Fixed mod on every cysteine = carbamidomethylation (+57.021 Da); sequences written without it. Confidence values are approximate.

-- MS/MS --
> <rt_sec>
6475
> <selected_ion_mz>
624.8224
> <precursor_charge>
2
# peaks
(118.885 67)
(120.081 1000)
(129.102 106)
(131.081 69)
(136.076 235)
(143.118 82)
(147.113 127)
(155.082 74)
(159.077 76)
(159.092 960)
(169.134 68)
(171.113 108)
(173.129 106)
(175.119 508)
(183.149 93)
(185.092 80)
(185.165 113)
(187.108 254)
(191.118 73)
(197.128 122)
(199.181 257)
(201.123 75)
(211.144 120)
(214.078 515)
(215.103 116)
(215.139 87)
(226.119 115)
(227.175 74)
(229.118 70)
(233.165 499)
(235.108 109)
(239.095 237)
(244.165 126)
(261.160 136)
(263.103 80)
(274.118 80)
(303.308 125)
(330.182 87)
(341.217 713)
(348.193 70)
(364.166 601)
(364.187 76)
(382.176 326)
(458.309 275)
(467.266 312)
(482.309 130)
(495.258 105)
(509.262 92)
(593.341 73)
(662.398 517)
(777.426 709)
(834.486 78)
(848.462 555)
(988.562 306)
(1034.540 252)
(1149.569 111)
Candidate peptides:
* VDWADGFGLIR | high
PTMs: none | Elemental formula: C58H85N15O16 | Theoretical neutral mass: 1247.6299 Da | Mass error: +0.3 ppm | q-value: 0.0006 | Residues whose order the peaks leave open: G6-F7, G8-I10
Ion assignments:
mz,ion
120.081,immonium F
159.092,immonium W
777.426,y7
848.462,y8
662.398,y6
175.119,y1
458.309,y4
199.181,int. LI-CO
187.108,a2
1034.540,y9
215.103,b2
1149.569,y10
171.113,int. GL
509.262,y9-NH3²⁺
143.118,int. GL-CO
227.175,int. LI

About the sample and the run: Proteins were subjected to digestion with trypsin. Acquired on Q Exactive HF.